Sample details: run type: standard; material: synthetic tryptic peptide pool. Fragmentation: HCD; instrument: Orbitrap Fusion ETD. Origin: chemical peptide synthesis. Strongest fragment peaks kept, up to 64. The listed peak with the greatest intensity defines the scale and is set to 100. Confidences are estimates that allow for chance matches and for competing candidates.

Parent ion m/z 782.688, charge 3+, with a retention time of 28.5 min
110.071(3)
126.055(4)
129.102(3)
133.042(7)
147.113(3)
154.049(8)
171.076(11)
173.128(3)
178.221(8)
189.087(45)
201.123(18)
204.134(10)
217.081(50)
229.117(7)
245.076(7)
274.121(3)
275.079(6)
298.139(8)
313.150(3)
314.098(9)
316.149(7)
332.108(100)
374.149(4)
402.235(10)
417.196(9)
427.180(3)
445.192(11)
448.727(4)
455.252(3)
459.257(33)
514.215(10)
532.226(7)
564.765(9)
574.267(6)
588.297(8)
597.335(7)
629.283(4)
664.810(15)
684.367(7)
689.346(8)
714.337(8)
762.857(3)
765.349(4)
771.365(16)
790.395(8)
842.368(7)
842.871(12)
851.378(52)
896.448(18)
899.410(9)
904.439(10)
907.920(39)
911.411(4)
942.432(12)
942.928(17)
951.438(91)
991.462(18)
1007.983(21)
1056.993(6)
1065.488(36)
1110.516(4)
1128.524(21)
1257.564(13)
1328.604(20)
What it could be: {"SEDLSLC(cam)NVAEHSNTTEGPTGK": "99%"}
Modifications: carbamidomethylation on C7; Intensity explained: 91%; Bonds covered: 19 of 21; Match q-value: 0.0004; Measured neutral mass: 2345.042 Da
Ions assigned:
110.07: imm H
129.10: y1-H2O
133.04: imm C(cam)
147.11: y1
173.13: int LS-CO
189.09: a2
201.12: int LS
204.13: y2
217.08: b2
229.12: int DL
245.08: int ED
274.12: int LC(cam)
275.08: int C(cam)N
298.14: int DLS-H2O
313.15: int GPTG
314.10: b3-H2O
316.15: int DLS
332.11: b3
374.15: int C(cam)NV
402.24: y4
417.20: a4
427.18: b4-H2O
445.19: b4
459.26: y5
514.22: b5-H2O
532.23: b5
564.77: y11(2+)
588.30: y6
629.28: y12(2+)
664.81: y13(2+)
689.35: y7
714.34: y14(2+)
762.86: y15-NH3(2+)
771.37: y15(2+)
790.40: y8
842.37: y16-H2O(2+)
842.87: y16-NH3(2+)
851.38: y16(2+)
899.41: y17-NH3(2+)
904.44: y9
907.92: y17(2+)
942.43: y18-H2O(2+)
942.93: y18-NH3(2+)
951.44: y18(2+)
991.46: y10
1007.98: y19(2+)
1056.99: y20-NH3(2+)
1065.49: y20(2+)
1110.52: y11-H2O
1128.52: y11
1257.56: y12
1328.60: y13